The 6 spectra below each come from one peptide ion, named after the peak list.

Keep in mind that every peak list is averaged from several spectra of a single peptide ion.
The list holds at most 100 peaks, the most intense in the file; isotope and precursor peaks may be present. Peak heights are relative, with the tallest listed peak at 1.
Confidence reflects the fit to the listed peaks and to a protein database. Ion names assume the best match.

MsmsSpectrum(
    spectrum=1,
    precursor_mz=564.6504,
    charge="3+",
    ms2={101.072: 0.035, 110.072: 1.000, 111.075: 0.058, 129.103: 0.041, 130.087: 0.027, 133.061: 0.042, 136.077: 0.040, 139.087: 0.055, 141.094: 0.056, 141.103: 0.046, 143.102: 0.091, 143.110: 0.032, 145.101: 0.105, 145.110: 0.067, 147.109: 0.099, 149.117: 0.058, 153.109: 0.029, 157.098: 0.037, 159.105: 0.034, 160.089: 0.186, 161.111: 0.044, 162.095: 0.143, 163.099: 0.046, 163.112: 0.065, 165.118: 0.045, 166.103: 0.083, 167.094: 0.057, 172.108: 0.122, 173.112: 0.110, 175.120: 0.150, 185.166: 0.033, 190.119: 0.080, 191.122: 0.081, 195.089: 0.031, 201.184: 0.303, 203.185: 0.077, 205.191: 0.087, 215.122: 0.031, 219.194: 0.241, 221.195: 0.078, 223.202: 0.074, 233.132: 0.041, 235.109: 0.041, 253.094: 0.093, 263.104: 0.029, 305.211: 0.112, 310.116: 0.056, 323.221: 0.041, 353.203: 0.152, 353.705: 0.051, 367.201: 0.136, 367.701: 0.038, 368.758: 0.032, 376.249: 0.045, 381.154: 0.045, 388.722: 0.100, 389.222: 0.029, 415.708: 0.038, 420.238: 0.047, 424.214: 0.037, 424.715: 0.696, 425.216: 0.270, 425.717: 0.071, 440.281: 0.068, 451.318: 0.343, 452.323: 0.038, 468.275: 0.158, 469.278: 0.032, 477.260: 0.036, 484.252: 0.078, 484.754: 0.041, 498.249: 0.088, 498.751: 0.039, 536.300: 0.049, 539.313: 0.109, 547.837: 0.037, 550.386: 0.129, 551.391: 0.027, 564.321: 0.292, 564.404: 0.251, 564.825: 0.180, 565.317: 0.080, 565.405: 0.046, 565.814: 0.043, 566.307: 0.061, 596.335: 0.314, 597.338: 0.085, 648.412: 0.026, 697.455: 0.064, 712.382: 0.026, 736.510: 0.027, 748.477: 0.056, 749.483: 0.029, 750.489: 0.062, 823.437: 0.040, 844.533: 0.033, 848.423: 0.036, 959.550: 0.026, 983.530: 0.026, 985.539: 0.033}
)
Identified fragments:
  451.32 y1 +K(itraq8)
  550.39 y2 +V
  697.46 y3 +F
  959.55 y5 +DF
  468.28 b1 +(itraq8)-Y
  539.31 b2 +A
  596.34 b3 +G
  367.20 b4++ +H
  848.42 b5 +D
  424.72 b5++
  498.25 b6++ +F
  415.71 b5-H2O++
  440.28 a1
  167.09 internal GH-CO
  195.09 internal GH
  235.11 internal DF-CO
  253.09 internal HD
  263.10 internal DF
  310.12 internal GHD
  381.15 internal AGHD
  110.07 H immonium
  136.08 Y immonium
  305.21 whole tag
  111.08 H immonium isotope
  367.70 b4++ isotope
  425.22 b5++ isotope
  425.72 b5++ 2nd isotope
  452.32 y1 isotope
  469.28 b1 isotope
  498.75 b6++ isotope
  551.39 y2 isotope
  597.34 b3 isotope
First choice: (itraq8)-YAGHDFFVK(itraq8)
Probability correct: 99%
Theoretical neutral mass: 1690.9293 Da; Source protein: Probable ketoamine kinase YniA (yniA, P77739); Protein positions: 37-45

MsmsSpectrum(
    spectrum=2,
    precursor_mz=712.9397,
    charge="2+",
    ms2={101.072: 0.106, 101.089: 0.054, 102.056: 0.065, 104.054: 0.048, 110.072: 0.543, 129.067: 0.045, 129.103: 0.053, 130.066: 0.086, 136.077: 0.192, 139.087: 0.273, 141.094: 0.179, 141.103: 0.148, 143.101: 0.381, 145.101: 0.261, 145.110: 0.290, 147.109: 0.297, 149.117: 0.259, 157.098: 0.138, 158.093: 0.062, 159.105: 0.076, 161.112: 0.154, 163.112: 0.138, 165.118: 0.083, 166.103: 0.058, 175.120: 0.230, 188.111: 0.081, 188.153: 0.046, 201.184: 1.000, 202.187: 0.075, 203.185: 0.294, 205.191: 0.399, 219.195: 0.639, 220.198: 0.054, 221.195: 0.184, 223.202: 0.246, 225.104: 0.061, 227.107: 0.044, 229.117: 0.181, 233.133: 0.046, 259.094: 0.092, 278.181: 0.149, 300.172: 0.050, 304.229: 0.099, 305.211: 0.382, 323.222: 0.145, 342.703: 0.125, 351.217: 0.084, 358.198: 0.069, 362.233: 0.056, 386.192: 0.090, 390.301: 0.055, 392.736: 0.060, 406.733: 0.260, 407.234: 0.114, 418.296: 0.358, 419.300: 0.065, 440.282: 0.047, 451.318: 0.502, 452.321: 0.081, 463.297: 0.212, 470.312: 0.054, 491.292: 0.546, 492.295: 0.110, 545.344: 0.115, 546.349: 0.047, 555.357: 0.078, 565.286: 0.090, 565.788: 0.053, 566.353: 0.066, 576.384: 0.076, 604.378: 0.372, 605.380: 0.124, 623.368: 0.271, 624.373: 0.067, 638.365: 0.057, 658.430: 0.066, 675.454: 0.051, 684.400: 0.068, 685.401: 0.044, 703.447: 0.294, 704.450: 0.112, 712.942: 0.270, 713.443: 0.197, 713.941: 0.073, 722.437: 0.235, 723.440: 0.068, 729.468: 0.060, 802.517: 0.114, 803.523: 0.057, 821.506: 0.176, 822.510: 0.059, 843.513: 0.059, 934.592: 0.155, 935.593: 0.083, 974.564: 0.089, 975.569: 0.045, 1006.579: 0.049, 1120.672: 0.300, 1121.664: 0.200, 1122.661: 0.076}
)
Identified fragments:
  451.32 y1 +K(itraq8)
  566.35 y2 +D
  623.37 y3 +G
  722.44 y4 +V
  821.51 y5 +V
  934.59 y6 +L
  491.29 b1 +(itraq8)-W
  604.38 b2 +L
  703.45 b3 +V
  802.52 b4 +V
  974.56 b6 +GD
  463.30 a1
  576.38 a2
  675.45 a3
  712.94 parent++
  305.21 whole tag
  452.32 y1 isotope
  492.30 b1 isotope
  605.38 b2 isotope
  624.37 y3 isotope
  704.45 b3 isotope
  713.44 parent++ isotope
  713.94 parent++ 2nd isotope
  723.44 y4 isotope
  803.52 b4 isotope
  822.51 y5 isotope
  935.59 y6 isotope
  975.57 b6 isotope
First choice: (itraq8)-WLVVGDK(itraq8)
Probability correct: 99%
Theoretical neutral mass: 1423.8649 Da; Source protein: Glycerol dehydrogenase (gldA, P0A9S5); Protein positions: 32-38

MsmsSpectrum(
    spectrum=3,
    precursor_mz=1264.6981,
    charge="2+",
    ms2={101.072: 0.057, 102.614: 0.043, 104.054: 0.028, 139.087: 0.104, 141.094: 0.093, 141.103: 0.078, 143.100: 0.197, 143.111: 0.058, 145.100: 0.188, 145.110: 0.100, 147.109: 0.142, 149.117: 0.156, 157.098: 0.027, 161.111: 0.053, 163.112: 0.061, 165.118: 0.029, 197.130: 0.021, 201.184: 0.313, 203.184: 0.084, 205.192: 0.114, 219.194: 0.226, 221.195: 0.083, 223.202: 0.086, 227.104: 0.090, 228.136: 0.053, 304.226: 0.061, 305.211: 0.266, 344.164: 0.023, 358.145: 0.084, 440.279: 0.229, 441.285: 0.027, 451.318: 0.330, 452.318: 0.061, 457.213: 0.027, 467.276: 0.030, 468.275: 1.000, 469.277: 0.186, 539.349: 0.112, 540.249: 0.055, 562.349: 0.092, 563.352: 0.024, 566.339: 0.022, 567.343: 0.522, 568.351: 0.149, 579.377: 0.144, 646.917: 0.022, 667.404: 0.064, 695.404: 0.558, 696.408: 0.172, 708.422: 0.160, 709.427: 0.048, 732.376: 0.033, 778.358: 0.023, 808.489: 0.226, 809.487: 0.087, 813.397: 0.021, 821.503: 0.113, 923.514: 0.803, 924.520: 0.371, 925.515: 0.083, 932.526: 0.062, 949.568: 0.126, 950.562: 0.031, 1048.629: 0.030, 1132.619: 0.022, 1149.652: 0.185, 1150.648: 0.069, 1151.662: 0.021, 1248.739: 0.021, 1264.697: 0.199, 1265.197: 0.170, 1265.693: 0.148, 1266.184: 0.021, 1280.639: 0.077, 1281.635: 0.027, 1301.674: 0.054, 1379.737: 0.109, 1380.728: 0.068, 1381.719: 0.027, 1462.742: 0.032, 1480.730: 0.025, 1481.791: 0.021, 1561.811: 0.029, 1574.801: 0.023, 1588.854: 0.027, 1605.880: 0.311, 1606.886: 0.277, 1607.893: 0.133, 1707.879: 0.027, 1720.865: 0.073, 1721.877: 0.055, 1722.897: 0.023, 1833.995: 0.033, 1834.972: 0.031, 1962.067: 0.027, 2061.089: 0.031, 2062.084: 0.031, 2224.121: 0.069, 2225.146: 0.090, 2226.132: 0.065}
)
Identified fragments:
  451.32 y1 +K(itraq8)
  579.38 y2 +Q
  708.42 y3 +E
  821.50 y4 +L
  949.57 y5 +Q
  1048.63 y6 +V
  1248.74 y8 +VT
  1605.88 y11 +PEM
  1834.00 y13 +ID
  1962.07 y14 +Q
  2061.09 y15 +V
  468.28 b1 +(itraq8)-Y
  567.34 b2 +V
  695.40 b3 +Q
  808.49 b4 +I
  923.51 b5 +D
  1280.64 b8 +PEM
  1379.74 b9 +V
  1707.88 b12 +TVQ
  562.35 y2-NH3
  932.53 y5-NH3
  1588.85 y11-NH3
  1462.74 b10-H2O
  1561.81 b11-H2O
  440.28 a1
  539.35 a2
  667.40 a3
  1264.70 parent++
  227.10 internal PE
  228.14 internal VQ
  358.15 internal PEM
  457.21 internal PEMV
  101.07 Q immonium
  104.05 M immonium
  305.21 whole tag
  441.29 a1 isotope
  452.32 y1 isotope
  469.28 b1 isotope
  563.35 y2-NH3 isotope
  568.35 b2 isotope
  696.41 b3 isotope
  709.43 y3 isotope
  809.49 b4 isotope
  924.52 b5 isotope
  925.52 b5 2nd isotope
  950.56 y5 isotope
  1265.20 parent++ isotope
  1265.69 parent++ 2nd isotope
  1266.18 parent++ 3rd isotope
  1281.64 b8 isotope
  1380.73 b9 isotope
  1381.72 b9 2nd isotope
  1606.89 y11 isotope
  1607.89 y11 2nd isotope
  1834.97 y13 isotope
  2062.08 y15 isotope
First choice: (itraq8)-YVQIDPEMVTVQLEQK(itraq8)
Probability correct: 99%
Theoretical neutral mass: 2527.3817 Da; Source protein: Cell division topological specificity factor (minE, P0A734); Protein positions: 53-68

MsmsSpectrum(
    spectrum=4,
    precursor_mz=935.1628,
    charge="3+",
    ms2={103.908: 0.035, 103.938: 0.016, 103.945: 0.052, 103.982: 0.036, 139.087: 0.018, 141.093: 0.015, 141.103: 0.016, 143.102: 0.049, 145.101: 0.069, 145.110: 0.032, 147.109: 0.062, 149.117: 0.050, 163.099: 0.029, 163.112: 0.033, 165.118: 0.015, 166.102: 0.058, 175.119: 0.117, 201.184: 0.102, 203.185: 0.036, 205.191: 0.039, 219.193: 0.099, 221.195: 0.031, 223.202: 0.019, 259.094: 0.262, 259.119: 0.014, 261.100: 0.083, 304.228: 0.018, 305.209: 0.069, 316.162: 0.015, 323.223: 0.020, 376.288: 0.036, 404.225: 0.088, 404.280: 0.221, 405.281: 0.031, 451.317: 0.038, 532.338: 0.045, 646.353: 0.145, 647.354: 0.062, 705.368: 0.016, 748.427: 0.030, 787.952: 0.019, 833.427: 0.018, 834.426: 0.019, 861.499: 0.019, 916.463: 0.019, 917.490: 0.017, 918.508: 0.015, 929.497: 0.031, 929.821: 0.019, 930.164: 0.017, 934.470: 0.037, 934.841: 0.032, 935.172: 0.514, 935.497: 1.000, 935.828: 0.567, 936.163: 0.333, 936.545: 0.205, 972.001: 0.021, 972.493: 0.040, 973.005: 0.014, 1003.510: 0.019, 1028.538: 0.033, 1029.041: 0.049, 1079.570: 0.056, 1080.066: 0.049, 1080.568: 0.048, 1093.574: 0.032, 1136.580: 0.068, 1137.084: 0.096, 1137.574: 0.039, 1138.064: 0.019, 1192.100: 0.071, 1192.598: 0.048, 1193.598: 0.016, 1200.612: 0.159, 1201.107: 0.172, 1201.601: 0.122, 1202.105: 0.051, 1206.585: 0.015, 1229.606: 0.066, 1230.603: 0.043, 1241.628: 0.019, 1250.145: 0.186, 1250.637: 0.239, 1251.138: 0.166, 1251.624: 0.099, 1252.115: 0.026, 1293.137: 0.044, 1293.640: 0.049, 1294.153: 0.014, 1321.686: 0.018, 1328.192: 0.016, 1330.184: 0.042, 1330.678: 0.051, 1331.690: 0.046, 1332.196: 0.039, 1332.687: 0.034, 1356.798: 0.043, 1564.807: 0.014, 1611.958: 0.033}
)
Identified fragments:
  175.12 y1 +R
  404.23 y4 +ASA
  646.35 y6 +IE
  1003.51 y9 +LED
  1229.61 y11 +PE
  972.00 y18++
  1028.54 y19++ +L
  1136.58 y21++ +SE
  404.28 b1 +(itraq8)-V
  532.34 b2 +Q
  748.43 b4 +SE
  861.50 b5 +L
  918.51 b6 +G
  787.95 b12++
  1079.57 b17++
  1200.61 b19++ +IE
  316.16 y3-NH3
  1192.10 b19-NH3++
  376.29 a1
  929.50 parent-NH3+++
  935.17 parent+++
  305.21 whole tag
  405.28 b1 isotope
  647.35 y6 isotope
  929.82 parent-NH3+++ isotope
  930.16 parent-NH3+++ 2nd isotope
  935.50 parent+++ isotope
  935.83 parent+++ 2nd isotope
  936.16 parent+++ 3rd isotope
  972.49 y18++ isotope
  973.01 y18++ 2nd isotope
  1029.04 y19++ isotope
  1080.07 b17++ isotope
  1080.57 b17++ 2nd isotope
  1137.08 y21++ isotope
  1137.57 y21++ 2nd isotope
  1138.06 y21++ 3rd isotope
  1192.60 b19-NH3++ isotope
  1201.11 b19++ isotope
  1201.60 b19++ 2nd isotope
  1202.11 b19++ 3rd isotope
  1230.60 y11 isotope
First choice: (itraq8)-VQSELGQSLATRPELEDIEASAR
Probability correct: 90%
Theoretical neutral mass: 2802.4666 Da; Source protein: Magnesium transport protein CorA (corA, P0ABI4); Protein positions: 42-64

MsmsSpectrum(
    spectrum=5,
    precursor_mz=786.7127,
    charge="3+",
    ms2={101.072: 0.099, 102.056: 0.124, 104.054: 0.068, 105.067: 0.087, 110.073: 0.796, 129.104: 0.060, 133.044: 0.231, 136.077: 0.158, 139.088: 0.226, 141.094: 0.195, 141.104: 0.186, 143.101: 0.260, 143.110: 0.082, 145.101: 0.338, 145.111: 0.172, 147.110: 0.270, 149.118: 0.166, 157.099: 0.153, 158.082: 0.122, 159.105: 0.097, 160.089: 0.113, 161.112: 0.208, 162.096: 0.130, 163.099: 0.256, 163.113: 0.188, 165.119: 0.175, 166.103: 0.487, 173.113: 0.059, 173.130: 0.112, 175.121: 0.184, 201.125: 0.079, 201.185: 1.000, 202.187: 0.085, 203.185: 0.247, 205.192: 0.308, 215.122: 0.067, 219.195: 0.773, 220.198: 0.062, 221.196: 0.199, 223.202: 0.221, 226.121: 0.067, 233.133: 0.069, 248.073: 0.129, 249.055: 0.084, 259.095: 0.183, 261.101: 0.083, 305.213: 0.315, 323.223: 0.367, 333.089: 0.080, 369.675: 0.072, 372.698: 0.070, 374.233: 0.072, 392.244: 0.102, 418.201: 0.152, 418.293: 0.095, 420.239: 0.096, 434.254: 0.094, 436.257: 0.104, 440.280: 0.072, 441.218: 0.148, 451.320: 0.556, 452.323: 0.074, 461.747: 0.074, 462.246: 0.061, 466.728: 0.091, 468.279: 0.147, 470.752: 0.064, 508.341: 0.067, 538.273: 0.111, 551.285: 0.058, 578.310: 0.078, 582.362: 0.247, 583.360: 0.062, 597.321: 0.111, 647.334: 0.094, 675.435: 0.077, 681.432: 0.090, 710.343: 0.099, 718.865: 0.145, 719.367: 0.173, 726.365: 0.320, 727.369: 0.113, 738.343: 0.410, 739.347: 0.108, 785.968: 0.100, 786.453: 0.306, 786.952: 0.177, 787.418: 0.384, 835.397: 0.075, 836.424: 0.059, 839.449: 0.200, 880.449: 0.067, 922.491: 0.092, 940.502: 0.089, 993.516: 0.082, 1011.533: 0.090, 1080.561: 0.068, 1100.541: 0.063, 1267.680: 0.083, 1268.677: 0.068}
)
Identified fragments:
  451.32 y1 +K(itraq8)
  582.36 y2 +M
  681.43 y3 +V
  1100.54 y7
  468.28 b1 +(itraq8)-Y
  597.32 b2 +E
  726.37 b3 +E
  839.45 b4 +I
  940.50 b5 +T
  1011.53 b6 +A
  922.49 b5-H2O
  993.52 b6-H2O
  1080.56 b7-H2O
  440.28 a1
  102.06 E immonium
  104.05 M immonium
  133.04 C(cam) immonium
  136.08 Y immonium
  305.21 whole tag
  452.32 y1 isotope
  583.36 y2 isotope
  727.37 b3 isotope
First choice: (itraq8)-YEEITASC(cam)SC(cam)GN(deam)VMK(itraq8)
Probability correct: 99%
Theoretical neutral mass: 2357.1163 Da; Source protein: Large ribosomal subunit protein bL31 (rpmE, P0A7M9); Protein positions: 9-23

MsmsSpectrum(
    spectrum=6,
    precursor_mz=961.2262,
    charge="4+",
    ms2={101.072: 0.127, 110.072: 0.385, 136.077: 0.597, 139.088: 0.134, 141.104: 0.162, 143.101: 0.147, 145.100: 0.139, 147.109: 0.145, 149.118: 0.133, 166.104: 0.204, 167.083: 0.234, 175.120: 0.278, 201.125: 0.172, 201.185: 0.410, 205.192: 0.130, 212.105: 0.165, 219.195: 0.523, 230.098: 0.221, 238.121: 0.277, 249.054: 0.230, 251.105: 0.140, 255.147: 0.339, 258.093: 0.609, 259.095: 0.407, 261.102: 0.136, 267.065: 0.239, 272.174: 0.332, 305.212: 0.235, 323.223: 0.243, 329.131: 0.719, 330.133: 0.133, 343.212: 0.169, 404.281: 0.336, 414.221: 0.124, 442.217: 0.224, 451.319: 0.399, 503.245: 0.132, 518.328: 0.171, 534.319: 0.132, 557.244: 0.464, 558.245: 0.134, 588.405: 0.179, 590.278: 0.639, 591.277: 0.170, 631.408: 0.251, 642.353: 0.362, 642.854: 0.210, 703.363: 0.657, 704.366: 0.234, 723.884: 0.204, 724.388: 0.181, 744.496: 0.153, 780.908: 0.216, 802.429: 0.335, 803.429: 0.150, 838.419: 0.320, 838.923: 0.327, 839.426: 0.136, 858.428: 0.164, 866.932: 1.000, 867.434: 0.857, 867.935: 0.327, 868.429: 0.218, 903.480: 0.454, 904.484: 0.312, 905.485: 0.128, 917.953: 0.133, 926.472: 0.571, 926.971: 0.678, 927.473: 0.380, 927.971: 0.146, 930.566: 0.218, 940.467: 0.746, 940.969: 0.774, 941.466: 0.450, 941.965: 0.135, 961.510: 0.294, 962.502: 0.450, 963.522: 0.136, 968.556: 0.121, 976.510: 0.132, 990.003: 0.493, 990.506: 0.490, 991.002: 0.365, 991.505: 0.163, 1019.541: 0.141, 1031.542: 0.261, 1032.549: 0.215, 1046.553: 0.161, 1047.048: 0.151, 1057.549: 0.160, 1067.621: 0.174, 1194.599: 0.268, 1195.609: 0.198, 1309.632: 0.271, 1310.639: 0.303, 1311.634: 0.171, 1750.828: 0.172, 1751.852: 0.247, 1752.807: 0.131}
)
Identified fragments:
  175.12 y1 +R
  272.17 y2 +P
  343.21 y3 +A
  503.25 y4 +C(cam)
  590.28 y5 +S
  703.36 y6 +I
  802.43 y7 +V
  903.48 y8 +T
  1031.54 y9 +Q
  1194.60 y10 +Y
  1309.63 y11 +D
  1750.83 y15
  404.28 b1 +(itraq8)-V
  518.33 b2 +N
  631.41 b3 +L
  744.50 b4 +I
  930.57 b6 +GE
  1067.62 b7 +H
  534.32 b7++
  642.35 b9++ +TD
  723.88 b10++ +Y
  780.91 b11++ +N
  838.42 b12++ +D
  866.93 b13++ +G
  940.47 b14++ +F
  990.00 b15++ +V
  1046.55 b16++ +L
  255.15 y2-NH3
  858.43 b13-NH3++
  201.13 internal TV
  230.10 internal PC(cam)-CO
  258.09 internal PC(cam)
  329.13 internal PC(cam)A
  442.22 internal LPC(cam)A
  557.24 internal PC(cam)AID
  101.07 Q immonium
  110.07 H immonium
  136.08 Y immonium
  305.21 whole tag
  330.13 internal PC(cam)A isotope
  558.25 internal PC(cam)AID isotope
  591.28 y5 isotope
  642.85 b9++ isotope
  704.37 y6 isotope
  724.39 b10++ isotope
  803.43 y7 isotope
  838.92 b12++ isotope
  839.43 b12++ 2nd isotope
  867.43 b13++ isotope
  867.94 b13++ 2nd isotope
  868.43 b13++ 3rd isotope
  904.48 y8 isotope
  905.49 y8 2nd isotope
  940.97 b14++ isotope
  941.47 b14++ 2nd isotope
  941.97 b14++ 3rd isotope
  990.51 b15++ isotope
  991.00 b15++ 2nd isotope
  991.51 b15++ 3rd isotope
  1032.55 y9 isotope
  1047.05 b16++ isotope
  1195.61 y10 isotope
  1310.64 y11 isotope
  1311.63 y11 2nd isotope
  1751.85 y15 isotope
First choice: (itraq8)-VNLIGEHTDYNDGFVLPC(cam)AIDYQTVISC(cam)APR
Probability correct: 99%
Theoretical neutral mass: 3840.8758 Da; Source protein: Galactokinase (galK, P0A6T3); Protein positions: 29-59

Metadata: Source species: Escherichia coli. Fragmentation was done with HCD.